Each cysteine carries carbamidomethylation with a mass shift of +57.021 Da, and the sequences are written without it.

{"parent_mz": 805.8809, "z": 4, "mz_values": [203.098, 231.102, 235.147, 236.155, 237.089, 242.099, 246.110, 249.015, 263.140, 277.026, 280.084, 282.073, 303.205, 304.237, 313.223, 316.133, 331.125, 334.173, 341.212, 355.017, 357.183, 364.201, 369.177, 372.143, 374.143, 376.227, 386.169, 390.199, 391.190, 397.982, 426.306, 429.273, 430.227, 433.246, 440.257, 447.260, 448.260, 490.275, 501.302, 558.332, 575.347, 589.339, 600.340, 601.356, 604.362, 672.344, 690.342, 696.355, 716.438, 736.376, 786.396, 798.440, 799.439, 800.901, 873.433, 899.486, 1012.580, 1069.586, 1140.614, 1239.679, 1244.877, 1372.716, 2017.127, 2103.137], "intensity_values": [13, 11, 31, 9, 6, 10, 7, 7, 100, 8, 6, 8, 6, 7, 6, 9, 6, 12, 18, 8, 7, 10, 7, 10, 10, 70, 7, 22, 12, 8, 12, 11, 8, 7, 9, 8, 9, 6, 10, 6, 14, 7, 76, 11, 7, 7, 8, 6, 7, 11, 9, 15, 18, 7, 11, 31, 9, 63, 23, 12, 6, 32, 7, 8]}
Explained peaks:
* 736.376 = y6
* 873.433 = y7
* 800.901 = y14++
* 231.102 = b2
Sequence: TELIFVDDNSQDGSVEEVDALAHQGYNVR (prob. 60%)
Precursor neutral mass: 3219.494 Da

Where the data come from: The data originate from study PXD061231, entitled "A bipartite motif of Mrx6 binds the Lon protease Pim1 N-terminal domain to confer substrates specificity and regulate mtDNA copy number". Species: Saccharomyces cerevisiae. Protein digestion was performed with trypsin. Instrument of acquisition: impact II. The software merged each recognised isotope cluster into one peak at charge 1.